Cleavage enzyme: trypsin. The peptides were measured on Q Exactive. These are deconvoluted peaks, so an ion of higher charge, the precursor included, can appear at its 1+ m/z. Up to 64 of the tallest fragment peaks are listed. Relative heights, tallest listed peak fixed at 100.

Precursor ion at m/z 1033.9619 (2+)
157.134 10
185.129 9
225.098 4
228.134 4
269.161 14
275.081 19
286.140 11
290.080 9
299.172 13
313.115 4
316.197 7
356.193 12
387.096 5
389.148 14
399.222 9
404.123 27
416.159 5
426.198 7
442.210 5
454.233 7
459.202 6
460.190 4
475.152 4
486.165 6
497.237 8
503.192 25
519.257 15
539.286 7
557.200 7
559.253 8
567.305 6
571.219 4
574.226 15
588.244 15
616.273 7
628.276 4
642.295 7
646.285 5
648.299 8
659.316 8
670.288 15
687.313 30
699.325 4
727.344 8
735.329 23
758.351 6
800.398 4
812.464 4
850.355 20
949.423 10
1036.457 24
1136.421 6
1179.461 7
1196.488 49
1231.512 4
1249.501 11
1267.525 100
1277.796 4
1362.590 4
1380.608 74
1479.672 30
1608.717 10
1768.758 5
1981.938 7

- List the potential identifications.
    AINC(cam)EVIAC(cam)SVDSEYSHL: 0.99

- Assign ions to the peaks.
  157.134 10 a2
185.129 9 b2
225.098 4 int. SH
228.134 4 int. IN
269.161 14 y2
275.081 19 int. NC(cam)
286.140 11 ?
290.080 9 int. C(cam)E
299.172 13 b3
313.115 4 ?
316.197 7 ?
356.193 12 y3
387.096 5 ?
389.148 14 int. C(cam)EV
399.222 9 ?
404.123 27 int. NC(cam)E
416.159 5 ?
426.198 7 ?
442.210 5 ?
454.233 7 ?
459.202 6 b4
460.190 4 ?
475.152 4 ?
486.165 6 ?
497.237 8 ?
503.192 25 int. NC(cam)EV
519.257 15 y4
539.286 7 ?
557.200 7 ?
559.253 8 ?
567.305 6 ?
571.219 4 b5-NH3
574.226 15 ?
588.244 15 b5
616.273 7 ?
628.276 4 ?
642.295 7 ?
646.285 5 ?
648.299 8 y5
659.316 8 a6
670.288 15 b6-NH3
687.313 30 b6
699.325 4 ?
727.344 8 ?
735.329 23 y6
758.351 6 ?
800.398 4 b7
812.464 4 ?
850.355 20 y7
949.423 10 y8
1036.457 24 y9
1136.421 6 ?
1179.461 7 ?
1196.488 49 y10
1231.512 4 ?
1249.501 11 ?
1267.525 100 y11
1277.796 4 ?
1362.590 4 y12-H2O
1380.608 74 y12
1479.672 30 y13
1608.717 10 y14
1768.758 5 y15
1981.938 7 ?

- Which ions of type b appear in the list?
  b2, b3, b4, b5, b6 and b7.

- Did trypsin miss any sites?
  Count: 0.

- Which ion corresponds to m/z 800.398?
  The peak at m/z 800.398 is assigned to b7, which represents the first 7 residues (AINCEVI), charge 1+.

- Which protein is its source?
  thioredoxin-dependent peroxiredoxin (NEMVEDRAFT_v1g198315, A7RK73), residues 66 to 83.